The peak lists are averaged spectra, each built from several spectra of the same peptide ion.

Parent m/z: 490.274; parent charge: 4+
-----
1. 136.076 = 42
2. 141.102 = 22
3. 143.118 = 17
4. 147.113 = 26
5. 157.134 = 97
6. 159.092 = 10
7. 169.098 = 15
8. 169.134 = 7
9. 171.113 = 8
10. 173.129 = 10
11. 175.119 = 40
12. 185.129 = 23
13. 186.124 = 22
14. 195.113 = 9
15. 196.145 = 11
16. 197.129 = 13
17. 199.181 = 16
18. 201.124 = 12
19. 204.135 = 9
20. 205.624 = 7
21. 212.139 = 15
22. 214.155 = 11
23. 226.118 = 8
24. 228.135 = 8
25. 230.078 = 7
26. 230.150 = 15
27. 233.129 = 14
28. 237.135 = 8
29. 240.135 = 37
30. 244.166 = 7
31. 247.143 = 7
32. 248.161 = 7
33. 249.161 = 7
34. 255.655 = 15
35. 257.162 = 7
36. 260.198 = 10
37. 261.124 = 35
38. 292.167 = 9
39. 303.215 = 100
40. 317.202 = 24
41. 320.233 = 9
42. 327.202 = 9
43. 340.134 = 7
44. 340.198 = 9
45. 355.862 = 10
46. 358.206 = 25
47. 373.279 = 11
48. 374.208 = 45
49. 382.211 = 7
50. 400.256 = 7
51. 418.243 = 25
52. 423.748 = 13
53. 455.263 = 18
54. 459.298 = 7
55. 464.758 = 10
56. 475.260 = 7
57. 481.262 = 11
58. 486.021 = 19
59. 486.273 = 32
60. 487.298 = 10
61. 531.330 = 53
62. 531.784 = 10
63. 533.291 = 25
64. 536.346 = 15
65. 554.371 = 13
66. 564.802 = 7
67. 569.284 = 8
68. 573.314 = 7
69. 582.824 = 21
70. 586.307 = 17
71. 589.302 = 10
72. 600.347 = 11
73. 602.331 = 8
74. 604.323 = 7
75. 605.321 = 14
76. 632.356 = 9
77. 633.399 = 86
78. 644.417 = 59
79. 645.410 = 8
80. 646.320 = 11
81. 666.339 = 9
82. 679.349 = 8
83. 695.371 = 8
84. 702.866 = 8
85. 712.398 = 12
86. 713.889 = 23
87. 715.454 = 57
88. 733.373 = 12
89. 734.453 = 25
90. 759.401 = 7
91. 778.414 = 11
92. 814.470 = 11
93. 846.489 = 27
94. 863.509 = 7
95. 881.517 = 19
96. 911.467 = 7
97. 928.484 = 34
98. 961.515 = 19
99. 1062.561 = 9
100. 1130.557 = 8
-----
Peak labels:
175.119,y1
212.139,b4-H2O(2+)
214.155,a2
257.162,y4-H2O(2+)
303.215,y2
418.243,y3
423.748,y7(2+)
481.262,y8(2+)
486.021,precursor-NH3(4+)
486.273,precursor-NH3(4+) iso1
531.330,y4
531.784,y9(2+)
554.371,b5
589.302,y10(2+)
644.417,y5
645.410,y5 iso1
646.320,y11(2+)
702.866,y12(2+)
715.454,y6
759.401,y13(2+)
846.489,y7
961.515,y8
1062.561,y9
Leading candidate: (+57.02)-AIAKLLNDTDMAIIDKR
Reliability: low, 60%
Other candidates: AIAK(+57.02)LLNDTDMAIIDKR (low, 40%)
Protein's organism: Escherichia coli

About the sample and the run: The sample was obtained from Escherichia coli. Fragmentation type: HCD.